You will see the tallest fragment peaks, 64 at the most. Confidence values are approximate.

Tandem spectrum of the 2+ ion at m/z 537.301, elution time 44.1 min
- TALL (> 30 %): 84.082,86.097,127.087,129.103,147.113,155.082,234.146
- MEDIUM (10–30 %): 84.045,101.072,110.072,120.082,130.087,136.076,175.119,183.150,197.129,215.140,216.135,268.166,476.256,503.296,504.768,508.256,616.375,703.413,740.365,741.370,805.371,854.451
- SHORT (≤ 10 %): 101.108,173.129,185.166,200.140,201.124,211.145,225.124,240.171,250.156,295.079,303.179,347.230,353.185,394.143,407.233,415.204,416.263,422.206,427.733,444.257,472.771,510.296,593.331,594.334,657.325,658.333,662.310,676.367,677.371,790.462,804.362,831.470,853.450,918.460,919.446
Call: ELQSLSLQR (prob. 99%)
Mods: none | Molecular formula: C45H80N14O16 | Theoretical neutral mass: 1072.5877 Da | Matched intensity: 25% | Bond coverage: 7 of 8 | Residues whose order the peaks leave open: E1-L2
Annotated peaks: immonium L/I 86.097 | immonium Q 101.072 | y4 503.296 | y6 703.413 | a2 215.140 | y1 175.119 | y5 616.375 | immonium E-H2O 84.045 | y7 831.470 | b6 658.333 | y7-H2O++ 407.233 | b3-H2O 353.185 | b2-H2O 225.124 | y3 416.263 | y2 303.179
Likely co-fragmented peptide: GPLM(ox)M(ox)YISK [z=2] - y1 147.113 | b2 155.082 | y2 234.146 | b3 268.166 | y3 347.230 | b4 415.204 | y4 510.296 | y5 657.325 | y6 804.362

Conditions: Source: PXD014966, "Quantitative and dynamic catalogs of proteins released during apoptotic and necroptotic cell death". Sample organism: Homo sapiens. Recorded for this sample: time: 1 h; method: label-free. enzyme=trypsin. Peptides were fragmented with HCD.